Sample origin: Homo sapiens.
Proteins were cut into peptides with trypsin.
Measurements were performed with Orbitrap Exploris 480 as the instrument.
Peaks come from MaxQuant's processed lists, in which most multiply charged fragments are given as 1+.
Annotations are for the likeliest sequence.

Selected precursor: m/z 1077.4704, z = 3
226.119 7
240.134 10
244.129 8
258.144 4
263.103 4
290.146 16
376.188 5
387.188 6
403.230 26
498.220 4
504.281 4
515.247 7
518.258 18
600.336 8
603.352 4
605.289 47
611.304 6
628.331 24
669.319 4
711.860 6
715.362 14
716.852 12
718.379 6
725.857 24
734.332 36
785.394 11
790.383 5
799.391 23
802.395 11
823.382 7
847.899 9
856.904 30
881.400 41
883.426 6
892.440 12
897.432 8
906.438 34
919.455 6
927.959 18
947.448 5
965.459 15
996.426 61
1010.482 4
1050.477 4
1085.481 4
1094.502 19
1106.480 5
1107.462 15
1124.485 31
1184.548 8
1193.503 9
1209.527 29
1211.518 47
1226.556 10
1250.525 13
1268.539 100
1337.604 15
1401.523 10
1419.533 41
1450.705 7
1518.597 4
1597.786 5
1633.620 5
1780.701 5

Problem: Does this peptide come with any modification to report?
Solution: Yes. To be listed: trioxidation on C16.

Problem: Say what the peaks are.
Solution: {"290.146": "y2 +DR", "403.230": "y3 +L", "518.258": "y4 +D", "605.289": "y5 +S", "734.332": "y6 +E", "881.400": "y7 +F", "996.426": "y8 +D", "1124.485": "y9 +Q", "1211.518": "y10 +S", "1268.539": "y11 +G", "1419.533": "y12 +C[Trioxidation]", "1518.597": "y13 +V", "1633.620": "y14 +D", "1780.701": "y15 +F", "258.144": "b2 +KE", "387.188": "b3 +E", "515.247": "b4 +Q", "628.331": "b5 +L", "715.362": "b6 +S", "802.395": "b7 +S", "965.459": "b8 +Y", "1094.502": "b9 +E", "1209.527": "b10 +D", "669.319": "b11(2+) +K", "1450.705": "b12 +L", "725.857": "b12(2+)", "1597.786": "b13 +F", "799.391": "b13(2+)", "856.904": "b14(2+) +D", "906.438": "b15(2+) +V", "1106.480": "y9-H2O", "1107.462": "y9-NH3", "1193.503": "y10-H2O", "1250.525": "y11-H2O", "1401.523": "y12-H2O", "240.134": "b2-H2O", "498.220": "b4-NH3", "611.304": "b5-NH3", "947.448": "b8-H2O", "716.852": "b12-H2O(2+)", "790.383": "b13-H2O(2+)", "847.899": "b14-H2O(2+)", "897.432": "b15-H2O(2+)", "600.336": "a5", "244.129": "internal DK", "263.103": "internal FD", "376.188": "internal LFD", "504.281": "internal DKLF"}

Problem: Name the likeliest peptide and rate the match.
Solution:
  KEEQLSSYEDKLFDVC[Trioxidation]GSQDFESDLDR	90%

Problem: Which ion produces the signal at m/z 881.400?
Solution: m/z 881.400 represents y7, namely the last 7 residues (FESDLDR), charge 1+.

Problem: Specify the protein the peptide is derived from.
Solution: DNA repair protein RAD50 (RAD50, Q92878), residues 618 to 644.